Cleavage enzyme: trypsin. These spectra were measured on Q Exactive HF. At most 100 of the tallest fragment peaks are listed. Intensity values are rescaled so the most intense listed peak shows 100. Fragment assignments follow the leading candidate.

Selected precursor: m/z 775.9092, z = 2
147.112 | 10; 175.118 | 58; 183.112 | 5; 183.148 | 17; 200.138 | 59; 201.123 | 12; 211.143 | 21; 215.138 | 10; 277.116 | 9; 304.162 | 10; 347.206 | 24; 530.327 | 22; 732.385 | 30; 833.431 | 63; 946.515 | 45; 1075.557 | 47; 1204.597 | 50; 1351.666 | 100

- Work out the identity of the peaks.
  y1 +R 175.118 | y2 +E 304.162 | y4 +LL 530.327 | y6 +SD 732.385 | y7 +T 833.431 | y8 +L 946.515 | y9 +E 1075.557 | y10 +E 1204.597 | y11 +F 1351.666 | b2 +AK 200.138 | b3 +F 347.206 | b2-NH3 183.112 | int LT 215.138 | int FE 277.116

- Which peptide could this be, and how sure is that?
  1) AKFEELTSDLLER: 0.99

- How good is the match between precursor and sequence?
  m/z (calc) = 775.9067; error = +3.3 ppm.

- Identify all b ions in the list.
  b2 and b3.

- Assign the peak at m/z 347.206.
  The ion at m/z 347.206 is b3, corresponding to the first 3 residues (AKF), charge 1+.